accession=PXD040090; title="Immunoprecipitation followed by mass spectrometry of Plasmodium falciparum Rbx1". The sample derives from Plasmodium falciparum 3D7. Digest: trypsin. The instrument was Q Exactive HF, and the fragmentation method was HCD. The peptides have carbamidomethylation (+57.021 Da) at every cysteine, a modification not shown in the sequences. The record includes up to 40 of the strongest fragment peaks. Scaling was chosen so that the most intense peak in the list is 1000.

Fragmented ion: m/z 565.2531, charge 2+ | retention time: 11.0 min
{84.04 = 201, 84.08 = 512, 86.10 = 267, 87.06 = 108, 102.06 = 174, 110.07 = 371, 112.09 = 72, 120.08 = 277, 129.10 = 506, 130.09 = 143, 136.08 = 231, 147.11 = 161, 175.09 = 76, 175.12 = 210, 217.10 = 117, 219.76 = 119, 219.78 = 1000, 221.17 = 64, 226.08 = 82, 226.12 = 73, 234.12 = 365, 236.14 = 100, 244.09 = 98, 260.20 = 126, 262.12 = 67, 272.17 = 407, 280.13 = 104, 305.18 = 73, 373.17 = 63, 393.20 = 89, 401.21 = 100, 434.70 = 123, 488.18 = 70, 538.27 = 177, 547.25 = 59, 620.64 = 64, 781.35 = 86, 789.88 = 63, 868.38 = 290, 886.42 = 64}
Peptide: NFSNEHEPR
Estimated probability: 0.99
Mass error: -2.8 ppm
Matched intensity: 41%
Bond coverage: 6 of 8
Explained peaks:
175.12 → y1 +R
272.17 → y2 +P
401.21 → y3 +E
538.27 → y4 +H
781.35 → y6 +NE
868.38 → y7 +S
434.70 → y7++
262.12 → b2 +NF
87.06 → a1
234.12 → a2
84.04 → immonium E-H2O
102.06 → immonium E
110.07 → immonium H
112.09 → immonium R-NH3
120.08 → immonium F